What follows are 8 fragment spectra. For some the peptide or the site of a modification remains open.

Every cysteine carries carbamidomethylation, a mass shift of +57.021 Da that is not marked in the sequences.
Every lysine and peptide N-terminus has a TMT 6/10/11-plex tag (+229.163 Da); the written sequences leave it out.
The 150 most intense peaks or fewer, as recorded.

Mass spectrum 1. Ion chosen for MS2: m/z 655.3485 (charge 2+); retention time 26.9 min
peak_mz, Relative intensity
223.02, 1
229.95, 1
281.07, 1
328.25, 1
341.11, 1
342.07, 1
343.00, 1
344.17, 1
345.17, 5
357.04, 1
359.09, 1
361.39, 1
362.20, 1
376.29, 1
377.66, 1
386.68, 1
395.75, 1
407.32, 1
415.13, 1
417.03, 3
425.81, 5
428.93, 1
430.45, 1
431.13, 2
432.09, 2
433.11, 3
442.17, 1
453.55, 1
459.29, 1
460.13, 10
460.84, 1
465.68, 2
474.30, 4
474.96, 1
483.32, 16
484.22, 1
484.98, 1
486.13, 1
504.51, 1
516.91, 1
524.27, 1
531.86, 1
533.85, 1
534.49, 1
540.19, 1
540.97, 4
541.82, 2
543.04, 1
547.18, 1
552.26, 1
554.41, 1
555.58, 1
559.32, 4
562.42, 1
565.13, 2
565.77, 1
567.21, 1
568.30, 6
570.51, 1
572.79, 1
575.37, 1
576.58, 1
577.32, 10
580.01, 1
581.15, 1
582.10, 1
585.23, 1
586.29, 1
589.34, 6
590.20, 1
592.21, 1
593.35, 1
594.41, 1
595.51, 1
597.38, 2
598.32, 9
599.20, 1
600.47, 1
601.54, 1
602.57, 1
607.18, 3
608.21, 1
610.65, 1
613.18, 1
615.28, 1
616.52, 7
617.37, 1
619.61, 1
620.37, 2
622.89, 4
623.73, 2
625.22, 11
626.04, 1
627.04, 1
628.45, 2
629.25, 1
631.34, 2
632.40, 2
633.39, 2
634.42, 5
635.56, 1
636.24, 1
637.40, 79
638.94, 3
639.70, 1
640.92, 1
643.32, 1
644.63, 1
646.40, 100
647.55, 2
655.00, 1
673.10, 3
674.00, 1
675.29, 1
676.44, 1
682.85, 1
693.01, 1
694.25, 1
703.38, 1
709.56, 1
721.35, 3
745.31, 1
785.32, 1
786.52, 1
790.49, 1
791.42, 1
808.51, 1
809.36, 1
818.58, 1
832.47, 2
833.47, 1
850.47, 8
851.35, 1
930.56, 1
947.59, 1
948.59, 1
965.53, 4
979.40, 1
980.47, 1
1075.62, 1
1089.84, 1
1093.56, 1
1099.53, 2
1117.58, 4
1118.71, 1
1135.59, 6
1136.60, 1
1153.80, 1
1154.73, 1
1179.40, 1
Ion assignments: 646.40 [precursor-H2O^2], 483.32 [y7^2], 460.13 [b2], 850.47 [y6], 1135.59 [b7], 589.34 [b3], 568.30 [b7^2], 425.81 [y6^2], 345.17 [b1], 1117.58 [b7-H2O], 965.53 [y7], 474.30 [y7-H2O^2], 721.35 [y5], 1118.71 [b7-H2O+i], 851.35 [y6+i], 590.20 [b3+i], 1136.60 [b7+i]
ID: DDERPHRR
ID confidence: leaning
Other contenders: n/a
Precursor neutral mass: 1308.682 Da

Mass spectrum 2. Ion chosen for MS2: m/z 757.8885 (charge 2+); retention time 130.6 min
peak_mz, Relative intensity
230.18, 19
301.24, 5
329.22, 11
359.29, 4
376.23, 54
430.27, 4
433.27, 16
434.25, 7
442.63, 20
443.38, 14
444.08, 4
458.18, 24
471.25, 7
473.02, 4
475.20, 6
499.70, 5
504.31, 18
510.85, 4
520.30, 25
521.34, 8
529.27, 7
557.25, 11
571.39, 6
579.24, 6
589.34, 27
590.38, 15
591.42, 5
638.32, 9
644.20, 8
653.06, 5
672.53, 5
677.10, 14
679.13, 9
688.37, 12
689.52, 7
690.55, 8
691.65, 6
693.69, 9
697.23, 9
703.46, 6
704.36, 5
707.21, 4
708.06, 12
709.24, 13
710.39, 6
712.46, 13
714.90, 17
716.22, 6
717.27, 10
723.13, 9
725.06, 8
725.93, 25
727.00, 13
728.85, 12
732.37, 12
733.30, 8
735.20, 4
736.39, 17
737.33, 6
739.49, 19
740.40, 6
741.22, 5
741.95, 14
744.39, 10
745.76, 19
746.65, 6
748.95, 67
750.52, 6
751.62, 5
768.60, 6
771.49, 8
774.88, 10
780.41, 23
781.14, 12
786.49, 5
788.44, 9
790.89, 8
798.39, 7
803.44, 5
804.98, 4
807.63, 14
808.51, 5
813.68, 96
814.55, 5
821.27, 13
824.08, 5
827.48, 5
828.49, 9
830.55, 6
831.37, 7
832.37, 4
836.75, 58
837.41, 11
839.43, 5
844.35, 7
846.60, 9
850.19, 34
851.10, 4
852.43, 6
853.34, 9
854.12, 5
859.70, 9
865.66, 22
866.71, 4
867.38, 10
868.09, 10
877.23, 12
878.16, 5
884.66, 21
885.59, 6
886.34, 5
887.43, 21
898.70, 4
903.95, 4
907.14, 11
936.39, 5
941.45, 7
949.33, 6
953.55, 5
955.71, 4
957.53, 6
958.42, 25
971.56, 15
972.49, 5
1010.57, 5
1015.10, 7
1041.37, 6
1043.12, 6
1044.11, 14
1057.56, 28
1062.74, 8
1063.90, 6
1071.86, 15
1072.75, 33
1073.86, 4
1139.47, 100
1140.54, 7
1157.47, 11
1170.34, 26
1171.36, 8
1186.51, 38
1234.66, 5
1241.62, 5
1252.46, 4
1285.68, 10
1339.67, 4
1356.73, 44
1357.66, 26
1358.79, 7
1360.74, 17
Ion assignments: 1139.47 [b7], 748.95 [precursor-H2O^2], 376.23 [y1], 1186.51 [y7], 1057.56 [y6], 958.42 [y5], 458.18 [b2], 780.41 [y4-H2O], 329.22 [b1], 557.25 [b3], 717.27 [b4], 638.32 [y3], 798.39 [y4], 1140.54 [b7+i], 941.45 [y5-NH3], 301.24 [a1], 430.27 [a2]
ID: VEVCCFDK
ID confidence: leaning
Other contenders: n/a
Precursor neutral mass: 1513.762 Da

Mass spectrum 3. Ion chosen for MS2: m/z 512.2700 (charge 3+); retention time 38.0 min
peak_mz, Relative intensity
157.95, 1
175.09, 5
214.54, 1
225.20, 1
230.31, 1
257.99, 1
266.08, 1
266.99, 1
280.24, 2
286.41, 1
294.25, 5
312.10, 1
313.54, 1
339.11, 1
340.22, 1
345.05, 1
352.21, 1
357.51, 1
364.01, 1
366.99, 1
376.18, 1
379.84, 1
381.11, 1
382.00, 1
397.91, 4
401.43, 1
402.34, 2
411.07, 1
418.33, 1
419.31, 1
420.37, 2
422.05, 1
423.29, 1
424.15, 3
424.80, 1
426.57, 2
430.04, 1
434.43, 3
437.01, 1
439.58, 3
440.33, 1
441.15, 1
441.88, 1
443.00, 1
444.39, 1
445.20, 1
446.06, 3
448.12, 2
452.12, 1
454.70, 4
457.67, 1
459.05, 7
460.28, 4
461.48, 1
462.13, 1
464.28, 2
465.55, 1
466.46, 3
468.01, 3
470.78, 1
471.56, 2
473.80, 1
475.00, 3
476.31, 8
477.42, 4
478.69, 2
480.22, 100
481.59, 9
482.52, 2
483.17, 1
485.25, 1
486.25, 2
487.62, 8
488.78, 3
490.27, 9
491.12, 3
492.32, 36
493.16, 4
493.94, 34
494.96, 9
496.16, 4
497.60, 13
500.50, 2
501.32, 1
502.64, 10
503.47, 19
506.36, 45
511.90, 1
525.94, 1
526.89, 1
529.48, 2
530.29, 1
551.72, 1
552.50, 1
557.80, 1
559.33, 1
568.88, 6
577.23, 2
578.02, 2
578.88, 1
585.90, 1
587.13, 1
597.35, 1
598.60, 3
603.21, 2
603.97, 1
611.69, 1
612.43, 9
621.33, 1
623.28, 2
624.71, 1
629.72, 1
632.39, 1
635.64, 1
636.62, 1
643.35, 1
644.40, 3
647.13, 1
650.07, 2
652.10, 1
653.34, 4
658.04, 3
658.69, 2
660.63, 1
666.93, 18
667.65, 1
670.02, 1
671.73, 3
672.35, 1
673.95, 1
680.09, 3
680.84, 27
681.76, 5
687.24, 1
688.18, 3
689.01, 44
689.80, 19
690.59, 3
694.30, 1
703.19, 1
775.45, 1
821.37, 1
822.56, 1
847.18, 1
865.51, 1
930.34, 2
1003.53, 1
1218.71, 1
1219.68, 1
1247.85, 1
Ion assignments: 480.22 [b4-H2O^2 or b4-NH3^2], 506.36 [precursor-H2O^3], 680.84 [b7^2], 612.43 [b6^2], 568.88 [b5^2], 175.09 [y1], 475.00 [y7^2], 424.15 [y6^2], 280.24 [y4^2]
ID: KTCQCSHR
ID confidence: fairly confident
Other contenders: n/a
Modifications: only the fixed ones | Theoretical neutral mass: 1533.7910 Da | Intensity explained: 31% | Taxon: Rattus norvegicus | Precursor neutral mass: 1533.788 Da

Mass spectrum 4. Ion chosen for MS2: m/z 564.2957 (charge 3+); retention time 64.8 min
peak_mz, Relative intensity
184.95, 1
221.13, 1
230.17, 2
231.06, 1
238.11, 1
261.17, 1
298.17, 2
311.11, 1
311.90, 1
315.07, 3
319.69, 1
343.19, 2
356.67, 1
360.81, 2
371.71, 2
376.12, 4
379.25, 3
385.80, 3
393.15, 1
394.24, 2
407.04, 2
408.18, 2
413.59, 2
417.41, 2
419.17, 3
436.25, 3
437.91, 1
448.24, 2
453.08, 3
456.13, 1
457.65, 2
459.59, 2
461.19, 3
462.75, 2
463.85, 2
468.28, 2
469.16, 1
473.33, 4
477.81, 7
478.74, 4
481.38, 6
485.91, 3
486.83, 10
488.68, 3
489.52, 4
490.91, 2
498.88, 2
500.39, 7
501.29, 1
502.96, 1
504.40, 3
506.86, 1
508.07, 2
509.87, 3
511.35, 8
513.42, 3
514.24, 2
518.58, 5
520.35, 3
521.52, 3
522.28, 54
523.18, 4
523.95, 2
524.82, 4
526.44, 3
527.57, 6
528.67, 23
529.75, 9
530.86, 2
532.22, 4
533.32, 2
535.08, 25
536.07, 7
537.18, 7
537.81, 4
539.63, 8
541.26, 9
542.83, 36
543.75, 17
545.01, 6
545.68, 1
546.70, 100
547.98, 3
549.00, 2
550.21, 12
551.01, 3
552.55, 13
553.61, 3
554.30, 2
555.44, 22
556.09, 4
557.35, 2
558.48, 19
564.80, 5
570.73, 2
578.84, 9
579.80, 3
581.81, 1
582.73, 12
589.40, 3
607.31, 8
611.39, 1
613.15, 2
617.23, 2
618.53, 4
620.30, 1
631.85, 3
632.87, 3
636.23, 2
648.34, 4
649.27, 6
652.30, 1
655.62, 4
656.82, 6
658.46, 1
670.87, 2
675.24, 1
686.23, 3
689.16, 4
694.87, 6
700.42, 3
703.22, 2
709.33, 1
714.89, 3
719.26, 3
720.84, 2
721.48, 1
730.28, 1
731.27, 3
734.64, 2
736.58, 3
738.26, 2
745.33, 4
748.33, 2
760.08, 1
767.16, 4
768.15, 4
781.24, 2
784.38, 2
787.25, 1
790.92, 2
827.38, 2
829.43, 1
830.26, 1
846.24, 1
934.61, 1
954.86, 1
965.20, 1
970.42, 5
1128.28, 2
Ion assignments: 522.28 [b8^2], 535.08 [y5], 558.48 [precursor-H2O^3], 486.83 [b7^2], 578.84 [b9^2], 607.31 [b10^2], 536.07 [y5+i], 719.26 [y7]
ID: THSTTSQAIGVGM[Oxidation]R
ID confidence: tentative
Other contenders: n/a
Precursor neutral mass: 1689.865 Da

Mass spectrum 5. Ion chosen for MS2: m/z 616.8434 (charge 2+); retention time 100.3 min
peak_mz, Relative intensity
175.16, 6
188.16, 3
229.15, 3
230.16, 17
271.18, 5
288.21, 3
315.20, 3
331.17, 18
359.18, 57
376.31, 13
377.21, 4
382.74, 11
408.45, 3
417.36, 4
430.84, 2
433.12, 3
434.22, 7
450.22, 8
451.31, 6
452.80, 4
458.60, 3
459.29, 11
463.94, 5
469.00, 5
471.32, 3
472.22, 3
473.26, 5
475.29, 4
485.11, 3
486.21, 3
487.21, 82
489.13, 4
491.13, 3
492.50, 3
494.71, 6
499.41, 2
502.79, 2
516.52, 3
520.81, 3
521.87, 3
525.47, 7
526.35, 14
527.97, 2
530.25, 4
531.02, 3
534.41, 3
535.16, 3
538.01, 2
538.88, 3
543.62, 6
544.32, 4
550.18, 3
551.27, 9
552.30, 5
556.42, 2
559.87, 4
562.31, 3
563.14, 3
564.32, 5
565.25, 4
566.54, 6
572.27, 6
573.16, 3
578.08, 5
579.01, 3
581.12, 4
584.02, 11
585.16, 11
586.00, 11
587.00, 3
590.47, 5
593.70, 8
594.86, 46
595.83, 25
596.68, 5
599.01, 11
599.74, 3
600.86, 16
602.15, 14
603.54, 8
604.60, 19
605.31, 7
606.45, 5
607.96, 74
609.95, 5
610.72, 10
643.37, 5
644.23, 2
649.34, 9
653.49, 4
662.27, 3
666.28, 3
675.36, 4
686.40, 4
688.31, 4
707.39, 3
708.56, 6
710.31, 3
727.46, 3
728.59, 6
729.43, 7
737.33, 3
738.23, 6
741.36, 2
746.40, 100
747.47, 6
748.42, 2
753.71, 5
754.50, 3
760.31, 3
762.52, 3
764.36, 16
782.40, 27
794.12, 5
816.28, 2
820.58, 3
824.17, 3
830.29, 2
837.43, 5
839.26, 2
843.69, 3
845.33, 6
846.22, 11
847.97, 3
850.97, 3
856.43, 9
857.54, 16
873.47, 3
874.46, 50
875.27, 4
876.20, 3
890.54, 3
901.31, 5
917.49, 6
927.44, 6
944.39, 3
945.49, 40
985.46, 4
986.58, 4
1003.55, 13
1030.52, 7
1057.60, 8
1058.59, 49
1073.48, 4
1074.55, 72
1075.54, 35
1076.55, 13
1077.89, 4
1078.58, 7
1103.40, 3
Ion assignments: 746.40 [y6], 487.21 [b2], 607.96 [precursor-H2O^2], 359.18 [b1], 874.46 [y7], 1058.59 [b7], 945.49 [b6], 782.40 [b5], 331.17 [a1], 764.36 [b5-H2O], 459.29 [a2], 856.43 [y7-H2O], 649.34 [y5], 434.22 [y3-NH3], 747.47 [y6+i], 175.16 [y1], 927.44 [b6-H2O], 271.18 [y2-NH3], 875.27 [y7+i], 288.21 [y2]
ID: EQPPTYLR
ID confidence: confident
Other contenders: n/a
Modifications: only the fixed ones | Theoretical neutral mass: 1231.6764 Da | Intensity explained: 41% | Precursor neutral mass: 1231.672 Da

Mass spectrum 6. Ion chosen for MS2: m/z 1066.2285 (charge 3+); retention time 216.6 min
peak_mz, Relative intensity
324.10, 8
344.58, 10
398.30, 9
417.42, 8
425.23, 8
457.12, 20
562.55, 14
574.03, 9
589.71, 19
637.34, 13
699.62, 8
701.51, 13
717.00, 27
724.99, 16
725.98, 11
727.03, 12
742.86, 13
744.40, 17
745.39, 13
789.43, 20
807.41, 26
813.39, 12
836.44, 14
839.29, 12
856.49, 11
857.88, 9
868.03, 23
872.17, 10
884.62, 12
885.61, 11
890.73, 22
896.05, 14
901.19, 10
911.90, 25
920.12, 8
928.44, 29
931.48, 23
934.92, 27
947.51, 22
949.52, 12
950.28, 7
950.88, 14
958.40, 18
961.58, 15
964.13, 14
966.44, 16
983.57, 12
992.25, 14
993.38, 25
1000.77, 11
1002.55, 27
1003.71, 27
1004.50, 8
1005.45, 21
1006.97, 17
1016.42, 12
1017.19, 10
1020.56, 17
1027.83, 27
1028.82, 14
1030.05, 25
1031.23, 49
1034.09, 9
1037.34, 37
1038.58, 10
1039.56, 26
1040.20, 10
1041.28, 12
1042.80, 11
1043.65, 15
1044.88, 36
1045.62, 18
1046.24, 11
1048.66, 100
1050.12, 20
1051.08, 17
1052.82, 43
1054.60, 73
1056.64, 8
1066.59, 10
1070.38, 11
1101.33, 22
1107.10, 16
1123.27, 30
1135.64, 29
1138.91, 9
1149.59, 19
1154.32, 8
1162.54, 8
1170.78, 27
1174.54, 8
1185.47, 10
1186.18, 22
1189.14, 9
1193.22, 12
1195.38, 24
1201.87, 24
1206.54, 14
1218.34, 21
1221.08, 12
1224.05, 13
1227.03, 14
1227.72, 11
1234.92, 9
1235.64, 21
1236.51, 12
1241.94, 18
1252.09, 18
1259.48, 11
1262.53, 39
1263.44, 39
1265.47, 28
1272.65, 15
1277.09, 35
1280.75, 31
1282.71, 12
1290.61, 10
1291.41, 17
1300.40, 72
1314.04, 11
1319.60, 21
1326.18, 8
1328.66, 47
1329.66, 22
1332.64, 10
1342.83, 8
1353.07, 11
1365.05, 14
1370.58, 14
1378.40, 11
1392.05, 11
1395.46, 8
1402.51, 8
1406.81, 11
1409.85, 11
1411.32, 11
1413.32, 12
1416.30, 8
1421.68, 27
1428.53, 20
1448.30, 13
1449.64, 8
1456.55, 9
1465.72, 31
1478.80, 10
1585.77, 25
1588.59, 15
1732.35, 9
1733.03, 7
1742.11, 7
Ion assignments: 1054.60 [a8], 1328.66 [y12], 1262.53 [b21^2], 1465.72 [y13], 928.44 [y8], 934.92 [b14^2], 1170.78 [b19^2], 1329.66 [y12+i], 744.40 [y6], 1006.97 [b16^2], 1227.03 [b20^2], 1370.58 [y24^2], 813.39 [b5], 1290.61 [y23^2], 1342.83 [b10], 1056.64 [y9], 1742.11 [y15]
ID: LNCPVAPTLFLEFHGSQQALAEQLQR
ID confidence: tentative
Other contenders: n/a
Precursor neutral mass: 3195.664 Da

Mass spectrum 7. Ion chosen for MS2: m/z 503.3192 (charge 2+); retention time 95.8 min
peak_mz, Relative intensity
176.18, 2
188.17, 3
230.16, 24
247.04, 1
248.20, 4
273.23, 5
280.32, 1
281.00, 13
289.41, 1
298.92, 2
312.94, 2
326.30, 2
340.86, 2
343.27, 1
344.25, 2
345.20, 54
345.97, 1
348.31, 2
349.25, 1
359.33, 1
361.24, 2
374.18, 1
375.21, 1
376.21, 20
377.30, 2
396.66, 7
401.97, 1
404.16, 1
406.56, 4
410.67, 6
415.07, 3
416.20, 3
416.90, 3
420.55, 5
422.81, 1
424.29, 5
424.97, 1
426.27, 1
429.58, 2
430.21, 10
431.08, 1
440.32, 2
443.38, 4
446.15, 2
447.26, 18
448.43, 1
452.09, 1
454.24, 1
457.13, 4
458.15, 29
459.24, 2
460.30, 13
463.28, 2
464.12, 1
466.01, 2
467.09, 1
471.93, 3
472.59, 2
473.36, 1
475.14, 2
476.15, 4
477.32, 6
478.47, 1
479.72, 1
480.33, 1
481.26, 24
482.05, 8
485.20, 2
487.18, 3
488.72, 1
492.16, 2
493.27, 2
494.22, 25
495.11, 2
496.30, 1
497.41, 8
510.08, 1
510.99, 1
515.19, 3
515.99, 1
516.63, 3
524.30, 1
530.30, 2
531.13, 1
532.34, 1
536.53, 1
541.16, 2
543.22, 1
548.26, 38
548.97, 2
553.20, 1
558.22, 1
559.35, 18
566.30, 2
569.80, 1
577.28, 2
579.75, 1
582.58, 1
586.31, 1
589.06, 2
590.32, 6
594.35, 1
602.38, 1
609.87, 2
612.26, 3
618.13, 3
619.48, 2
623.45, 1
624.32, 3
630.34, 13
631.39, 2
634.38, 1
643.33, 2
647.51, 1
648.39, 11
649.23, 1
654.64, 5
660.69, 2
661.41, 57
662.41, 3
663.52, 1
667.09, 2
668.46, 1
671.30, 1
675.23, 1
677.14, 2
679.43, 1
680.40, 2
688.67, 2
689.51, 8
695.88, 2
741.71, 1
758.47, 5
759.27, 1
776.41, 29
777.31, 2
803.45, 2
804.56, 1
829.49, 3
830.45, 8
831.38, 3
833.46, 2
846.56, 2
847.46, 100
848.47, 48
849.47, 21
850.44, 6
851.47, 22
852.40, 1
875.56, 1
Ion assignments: none made
ID: unassigned
Precursor neutral mass: 1004.624 Da

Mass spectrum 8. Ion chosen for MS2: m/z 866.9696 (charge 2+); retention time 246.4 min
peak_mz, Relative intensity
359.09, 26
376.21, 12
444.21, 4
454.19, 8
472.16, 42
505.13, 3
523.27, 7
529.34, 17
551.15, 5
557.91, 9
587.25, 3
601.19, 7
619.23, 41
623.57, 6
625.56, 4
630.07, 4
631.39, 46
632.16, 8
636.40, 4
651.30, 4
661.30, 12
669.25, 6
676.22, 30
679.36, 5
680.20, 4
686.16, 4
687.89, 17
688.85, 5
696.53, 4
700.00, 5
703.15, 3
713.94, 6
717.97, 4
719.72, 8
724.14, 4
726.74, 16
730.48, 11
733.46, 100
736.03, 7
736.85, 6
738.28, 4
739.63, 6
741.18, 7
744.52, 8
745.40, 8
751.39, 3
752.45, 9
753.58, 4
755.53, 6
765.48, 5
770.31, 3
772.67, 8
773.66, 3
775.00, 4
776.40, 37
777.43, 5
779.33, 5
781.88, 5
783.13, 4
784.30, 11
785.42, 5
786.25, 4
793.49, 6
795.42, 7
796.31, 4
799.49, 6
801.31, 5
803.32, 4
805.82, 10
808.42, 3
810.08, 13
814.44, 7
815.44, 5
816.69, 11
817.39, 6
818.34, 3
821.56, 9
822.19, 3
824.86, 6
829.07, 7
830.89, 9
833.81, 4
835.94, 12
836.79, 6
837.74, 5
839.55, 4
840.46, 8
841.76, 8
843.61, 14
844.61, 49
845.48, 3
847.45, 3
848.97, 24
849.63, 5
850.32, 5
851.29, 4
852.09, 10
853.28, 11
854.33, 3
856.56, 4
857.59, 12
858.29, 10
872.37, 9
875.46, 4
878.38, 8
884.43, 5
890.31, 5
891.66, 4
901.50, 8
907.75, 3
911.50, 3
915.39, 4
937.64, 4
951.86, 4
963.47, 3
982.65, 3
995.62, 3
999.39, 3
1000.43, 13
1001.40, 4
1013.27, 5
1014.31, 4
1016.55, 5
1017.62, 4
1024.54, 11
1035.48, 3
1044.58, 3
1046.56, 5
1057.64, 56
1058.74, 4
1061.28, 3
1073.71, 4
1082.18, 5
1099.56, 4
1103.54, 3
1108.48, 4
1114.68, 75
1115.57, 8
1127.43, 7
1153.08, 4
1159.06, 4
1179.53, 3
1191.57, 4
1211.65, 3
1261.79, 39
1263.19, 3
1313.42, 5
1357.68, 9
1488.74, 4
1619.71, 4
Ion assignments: none made
ID: unknown
Precursor neutral mass: 1731.925 Da

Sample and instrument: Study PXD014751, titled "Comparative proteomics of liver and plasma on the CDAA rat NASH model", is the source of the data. The sample comes from Rattus norvegicus. Peptides were produced with trypsin as the protease. Instrument: Orbitrap Fusion Lumos; fragmentation: CID. Fragment m/z values are accurate only to about 0.5.